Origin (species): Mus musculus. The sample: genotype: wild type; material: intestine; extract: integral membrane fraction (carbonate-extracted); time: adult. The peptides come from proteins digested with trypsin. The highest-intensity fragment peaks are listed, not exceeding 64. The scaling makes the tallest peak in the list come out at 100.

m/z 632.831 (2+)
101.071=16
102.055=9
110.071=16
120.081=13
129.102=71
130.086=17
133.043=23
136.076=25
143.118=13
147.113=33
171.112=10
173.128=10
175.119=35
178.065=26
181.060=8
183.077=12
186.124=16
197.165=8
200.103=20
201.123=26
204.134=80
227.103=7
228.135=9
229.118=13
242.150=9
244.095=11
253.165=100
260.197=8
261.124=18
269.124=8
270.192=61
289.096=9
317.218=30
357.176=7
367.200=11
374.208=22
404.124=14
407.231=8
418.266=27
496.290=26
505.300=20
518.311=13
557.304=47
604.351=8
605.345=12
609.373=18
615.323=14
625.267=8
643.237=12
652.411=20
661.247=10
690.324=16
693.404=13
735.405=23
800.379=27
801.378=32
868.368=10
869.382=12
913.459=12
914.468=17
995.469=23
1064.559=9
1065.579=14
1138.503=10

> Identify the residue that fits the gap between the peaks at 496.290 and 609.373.
Observed 113.083, residue mass 113.084, matched to leucine or isoleucine (L/I).

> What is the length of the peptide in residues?
Residues: 11.

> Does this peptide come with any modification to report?
Yes. To report: trioxidation on C6.

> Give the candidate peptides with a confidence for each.
LRPELC[Trioxidation]STLGK (probable, 90%)

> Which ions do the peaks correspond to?
102.055 → Imm-E
129.102 → y1-18
130.086 → y1-17
147.113 → y1
186.124 → y2-18
204.134 → y2
253.165 → b2-17
270.192 → b2
317.218 → y3
418.266 → y4
496.290 → b4
505.300 → y5
609.373 → b5
995.469 → y9

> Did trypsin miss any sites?
No.